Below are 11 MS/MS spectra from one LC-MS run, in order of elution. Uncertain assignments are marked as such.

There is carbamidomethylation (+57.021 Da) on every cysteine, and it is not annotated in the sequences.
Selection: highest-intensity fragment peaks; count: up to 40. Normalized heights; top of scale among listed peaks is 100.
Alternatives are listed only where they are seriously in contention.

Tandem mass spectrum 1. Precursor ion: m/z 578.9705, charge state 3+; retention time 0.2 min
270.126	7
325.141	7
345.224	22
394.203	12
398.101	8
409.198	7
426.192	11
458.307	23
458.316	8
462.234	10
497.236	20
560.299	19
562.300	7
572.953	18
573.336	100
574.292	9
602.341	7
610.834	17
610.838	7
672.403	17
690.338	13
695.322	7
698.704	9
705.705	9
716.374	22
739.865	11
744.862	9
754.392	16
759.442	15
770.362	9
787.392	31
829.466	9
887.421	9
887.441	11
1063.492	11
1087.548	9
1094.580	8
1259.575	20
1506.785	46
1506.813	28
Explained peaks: 345.224 is y3, 458.307 is y4, 573.336 is y5, 672.403 is y6, 759.442 is y7, 610.834 is y11²⁺, 1506.785 is y14, 1063.492 is b10, 497.236 is b5-H2O, 887.421 is b8-H2O, 1259.575 is b12-H2O, 462.234 is int. AKFD
Peptide call: EVNTAKFDASVDIAVR
Confidence: fairly confident, 90%
Modifications: none
Chemical formula: C75H123N21O26
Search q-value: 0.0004
Protein: Large ribosomal subunit protein uL1 (rplA, A0A3M7L7P5)
Organism: Chryseobacterium nematophagum
Neutral mass: 1733.890 Da

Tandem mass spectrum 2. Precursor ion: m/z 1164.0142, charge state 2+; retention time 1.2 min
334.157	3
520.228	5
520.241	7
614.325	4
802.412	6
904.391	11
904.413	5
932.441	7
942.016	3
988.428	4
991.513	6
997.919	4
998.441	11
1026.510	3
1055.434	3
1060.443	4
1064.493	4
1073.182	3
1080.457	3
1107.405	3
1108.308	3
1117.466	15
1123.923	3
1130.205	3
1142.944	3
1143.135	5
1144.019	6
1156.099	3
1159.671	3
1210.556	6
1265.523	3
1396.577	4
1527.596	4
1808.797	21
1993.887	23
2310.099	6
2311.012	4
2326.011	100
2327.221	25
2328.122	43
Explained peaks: 1060.443 is y10, 1117.466 is y11, 904.413 is y17²⁺, 1993.887 is y18, 334.157 is b2, 520.228 is b3, 932.441 is b7, 1210.556 is b9, 988.428 is y18-H2O²⁺
Peptide call: FWWPALMMFGPNDDSSPNSK
Confidence: fairly confident, 90%
Modifications: none
Chemical formula: C107H147N25O30S2
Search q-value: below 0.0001
Neutral mass: 2326.014 Da

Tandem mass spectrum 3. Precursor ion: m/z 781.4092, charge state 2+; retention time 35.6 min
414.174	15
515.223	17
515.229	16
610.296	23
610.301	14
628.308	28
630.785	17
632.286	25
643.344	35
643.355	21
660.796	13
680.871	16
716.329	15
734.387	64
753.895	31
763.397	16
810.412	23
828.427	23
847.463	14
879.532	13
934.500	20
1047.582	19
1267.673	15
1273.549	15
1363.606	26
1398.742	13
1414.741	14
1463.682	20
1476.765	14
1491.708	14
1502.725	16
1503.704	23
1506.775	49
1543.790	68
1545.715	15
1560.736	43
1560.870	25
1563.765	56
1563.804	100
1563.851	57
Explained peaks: 734.387 is y7, 847.463 is y8, 934.500 is y9, 1047.582 is y10, 643.344 is y12²⁺, 1414.741 is y13, 414.174 is b3, 515.223 is b4, 628.308 is b5, 828.427 is b7, 1267.673 is y12-H2O, 610.296 is b5-H2O, 810.412 is b7-H2O
Peptide call: FEHTISLPAGSQFK
Confidence: confident, 99%
Modifications: none
Chemical formula: C72H108N18O21
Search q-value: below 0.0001
Neutral mass: 1560.804 Da

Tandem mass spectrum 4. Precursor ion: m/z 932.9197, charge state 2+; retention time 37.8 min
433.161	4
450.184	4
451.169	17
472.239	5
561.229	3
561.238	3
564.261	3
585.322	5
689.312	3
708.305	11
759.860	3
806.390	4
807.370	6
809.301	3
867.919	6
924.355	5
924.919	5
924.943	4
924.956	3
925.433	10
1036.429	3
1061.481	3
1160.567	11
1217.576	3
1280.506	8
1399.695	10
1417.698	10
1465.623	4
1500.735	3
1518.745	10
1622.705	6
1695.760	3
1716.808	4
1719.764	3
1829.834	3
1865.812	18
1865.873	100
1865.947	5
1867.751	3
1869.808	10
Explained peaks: 809.301 is y6, 1036.429 is y8, 1280.506 is y10, 1622.705 is y14, 472.239 is b5, 585.322 is b6
Peptide call: EISAAIDELNEEESCR
Confidence: fairly confident, 90%
Modifications: only the fixed ones
Chemical formula: C74H121N21O33S
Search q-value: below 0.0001
Protein: Enoyl-CoA hydratase (D1632_00905, A0A3M7LGB2)
Organism: Chryseobacterium nematophagum
Neutral mass: 1863.825 Da

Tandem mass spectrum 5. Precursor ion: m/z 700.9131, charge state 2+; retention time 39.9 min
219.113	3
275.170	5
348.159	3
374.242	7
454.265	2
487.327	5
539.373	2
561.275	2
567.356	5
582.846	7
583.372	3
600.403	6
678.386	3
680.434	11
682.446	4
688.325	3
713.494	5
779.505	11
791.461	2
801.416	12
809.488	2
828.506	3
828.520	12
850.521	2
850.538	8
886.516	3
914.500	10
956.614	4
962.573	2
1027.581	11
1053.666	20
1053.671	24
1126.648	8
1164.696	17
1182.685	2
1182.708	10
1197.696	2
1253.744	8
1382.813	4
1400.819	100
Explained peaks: 275.170 is y3, 374.242 is y4, 487.327 is y5, 600.403 is y6, 713.494 is y7, 828.520 is y8, 956.614 is y9, 1053.666 is y10, 1182.708 is y11, 1253.744 is y12, 219.113 is b2, 348.159 is b3, 688.325 is b6, 801.416 is b7, 914.500 is b8, 1027.581 is b9, 1126.648 is b10, 1197.696 is b11, 583.372 is y6-NH3, 1164.696 is y11-H2O, 582.846 is y11-H2O²⁺, 1400.819 is precursor, 454.265 is int. PKDI, 680.434 is int. PKDIIL
Peptide call: FAEPKDIILVAGK
Confidence: confident, 99%
Modifications: none
Chemical formula: C66H109N15O18
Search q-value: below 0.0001
Protein: UDP-N-acetylmuramoyl-L-alanyl-D-glutamate--2,6-diaminopimelate ligase (murE, A0A3M7TEN1)
Organism: Chryseobacterium nematophagum
Neutral mass: 1399.812 Da

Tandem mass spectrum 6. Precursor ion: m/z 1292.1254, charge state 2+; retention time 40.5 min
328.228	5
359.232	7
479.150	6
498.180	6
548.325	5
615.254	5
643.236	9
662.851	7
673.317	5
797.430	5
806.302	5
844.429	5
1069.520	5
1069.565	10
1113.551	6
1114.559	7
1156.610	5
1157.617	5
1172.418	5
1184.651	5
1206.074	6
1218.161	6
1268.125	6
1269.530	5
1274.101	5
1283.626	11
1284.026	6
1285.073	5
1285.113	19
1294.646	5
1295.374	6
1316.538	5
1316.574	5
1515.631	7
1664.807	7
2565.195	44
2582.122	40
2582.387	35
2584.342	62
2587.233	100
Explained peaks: 359.232 is y3, 1069.565 is y9, 1156.610 is y10, 1664.807 is y15, 643.236 is b5, 806.302 is b6, 479.150 is b4-NH3, 1283.626 is precursor-NH3²⁺, 1157.617 is y10 13C
Peptide call: NEDHFYLSNGHISPVYYSTLAR
Confidence: tentative, 60%
Next best: none of these (tentative, 40%)
Neutral mass: 2582.236 Da

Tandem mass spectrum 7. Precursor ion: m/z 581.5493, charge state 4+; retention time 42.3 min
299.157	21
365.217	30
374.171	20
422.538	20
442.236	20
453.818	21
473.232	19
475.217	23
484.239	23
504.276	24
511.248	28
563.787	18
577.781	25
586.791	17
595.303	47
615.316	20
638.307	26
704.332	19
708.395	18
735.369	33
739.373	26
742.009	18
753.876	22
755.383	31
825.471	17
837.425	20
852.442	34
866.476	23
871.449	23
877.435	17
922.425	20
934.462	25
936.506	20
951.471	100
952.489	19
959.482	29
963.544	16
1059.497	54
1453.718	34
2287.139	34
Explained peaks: 511.248 is y4, 739.373 is y6, 852.442 is y7, 1059.497 is b9, 586.791 is b10²⁺, 577.781 is b10-H2O²⁺, 1453.718 is b13-H2O
Peptide call: HFTDDRISSLPTTLDINSYK
Confidence: fairly confident, 90%
Modifications: none
Chemical formula: C102H159N27O35
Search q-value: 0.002
Neutral mass: 2322.168 Da

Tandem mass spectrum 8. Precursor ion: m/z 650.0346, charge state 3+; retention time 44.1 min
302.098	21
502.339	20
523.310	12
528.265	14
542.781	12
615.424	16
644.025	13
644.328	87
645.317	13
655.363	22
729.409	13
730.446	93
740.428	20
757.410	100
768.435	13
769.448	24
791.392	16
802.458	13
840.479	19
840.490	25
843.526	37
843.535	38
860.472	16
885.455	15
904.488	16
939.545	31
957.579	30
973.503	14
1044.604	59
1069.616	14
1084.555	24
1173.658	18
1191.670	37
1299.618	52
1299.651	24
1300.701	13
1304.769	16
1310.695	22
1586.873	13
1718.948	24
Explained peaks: 502.339 is y4, 615.424 is y5, 730.446 is y6, 843.526 is y7, 957.579 is y8, 1044.604 is y9, 1191.670 is y10, 1304.769 is y11, 802.458 is y14²⁺, 1718.948 is y15, 644.328 is b6, 757.410 is b7, 904.488 is b8, 939.545 is y8-H2O, 1173.658 is y10-H2O, 1586.873 is y14-NH3, 973.503 is b9-H2O, 644.025 is precursor-H2O³⁺, 302.098 is int. DGE
Peptide call: TKDGELLFSNIDLNLKK
Confidence: confident, 99%
Modifications: none
Chemical formula: C87H146N22O28
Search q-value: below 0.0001
Protein: Probable ATP-binding protein YbiT (D1631_01175, A0A3M7LGC0)
Organism: Chryseobacterium nematophagum
Neutral mass: 1947.082 Da

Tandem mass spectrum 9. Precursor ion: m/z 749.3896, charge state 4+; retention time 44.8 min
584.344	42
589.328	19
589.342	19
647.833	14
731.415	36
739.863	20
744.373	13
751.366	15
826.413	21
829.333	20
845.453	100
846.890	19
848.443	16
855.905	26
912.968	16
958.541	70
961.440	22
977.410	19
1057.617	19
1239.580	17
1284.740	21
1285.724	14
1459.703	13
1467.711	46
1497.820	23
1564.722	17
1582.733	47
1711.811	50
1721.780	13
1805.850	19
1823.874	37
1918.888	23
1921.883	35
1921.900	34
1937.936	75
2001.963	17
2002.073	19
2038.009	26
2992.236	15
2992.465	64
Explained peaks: 589.328 is y5, 1467.711 is y13, 1582.733 is y14, 855.905 is y15²⁺, 1823.874 is y16, 1937.936 is y17, 584.344 is b6, 731.415 is b7, 845.453 is b8, 958.541 is b9, 1057.617 is b10, 1284.740 is b12, 1564.722 is y14-H2O, 846.890 is y15-H2O²⁺, 1805.850 is y16-H2O
Peptide call: KGDVLAFNIVNIQDSSSNKDM(ox)ITNNLK
Confidence: fairly confident, 90%
Modifications: oxidation on M21
Chemical formula: C127H212N36O45S
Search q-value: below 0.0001
Protein: Uncharacterized protein (D1632_15940, A0A3M7LA08)
Organism: Chryseobacterium nematophagum
Neutral mass: 2993.529 Da

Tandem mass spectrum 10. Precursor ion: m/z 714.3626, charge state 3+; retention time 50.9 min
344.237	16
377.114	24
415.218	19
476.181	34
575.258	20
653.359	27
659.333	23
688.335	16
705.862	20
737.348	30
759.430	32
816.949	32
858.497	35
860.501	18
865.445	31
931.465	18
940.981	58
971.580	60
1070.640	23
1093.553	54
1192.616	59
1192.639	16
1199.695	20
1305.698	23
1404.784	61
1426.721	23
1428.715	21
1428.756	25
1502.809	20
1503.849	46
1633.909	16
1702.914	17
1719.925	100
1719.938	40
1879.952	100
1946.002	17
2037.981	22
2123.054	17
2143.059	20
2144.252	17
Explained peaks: 737.348 is y7, 865.445 is y8, 1093.553 is y10, 1192.616 is y11, 1305.698 is y12, 653.359 is y12²⁺, 1404.784 is y13, 1503.849 is y14, 816.949 is y15²⁺, 1719.925 is y16, 1879.952 is y17, 377.114 is int. CSE, 415.218 is int. SEVV, 476.181 is int. CSEV
Peptide call: NFCSEVVLVDIKEGFAEGK
Confidence: confident, 99%
Modifications: only the fixed ones
Chemical formula: C95H149N23O31S
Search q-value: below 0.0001
Protein: Malate dehydrogenase (D1631_07460, A0A3M7LBH1)
Organism: Chryseobacterium nematophagum
Neutral mass: 2140.066 Da

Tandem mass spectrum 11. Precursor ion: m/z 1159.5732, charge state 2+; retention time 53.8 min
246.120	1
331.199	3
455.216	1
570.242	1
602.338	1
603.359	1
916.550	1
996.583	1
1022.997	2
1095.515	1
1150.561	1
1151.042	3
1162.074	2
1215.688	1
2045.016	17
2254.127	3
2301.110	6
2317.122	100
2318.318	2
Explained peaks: 331.199 is y3, 916.550 is y9, 1215.688 is y12, 2045.016 is y19, 1150.561 is precursor-H2O²⁺
Peptide call: CIPLDEDMEEGISLISGKPSK
Confidence: tentative, 60%
Next best: none of these (tentative, 40%)
Neutral mass: 2317.132 Da

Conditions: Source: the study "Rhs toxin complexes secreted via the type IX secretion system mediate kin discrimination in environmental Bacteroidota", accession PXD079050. Species of origin: Chryseobacterium nematophagum. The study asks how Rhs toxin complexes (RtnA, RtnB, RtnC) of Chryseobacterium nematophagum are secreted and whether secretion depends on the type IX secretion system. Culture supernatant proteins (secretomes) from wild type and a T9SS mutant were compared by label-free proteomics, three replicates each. Protease used: trypsin. The instrument in this experiment was timsTOF HT.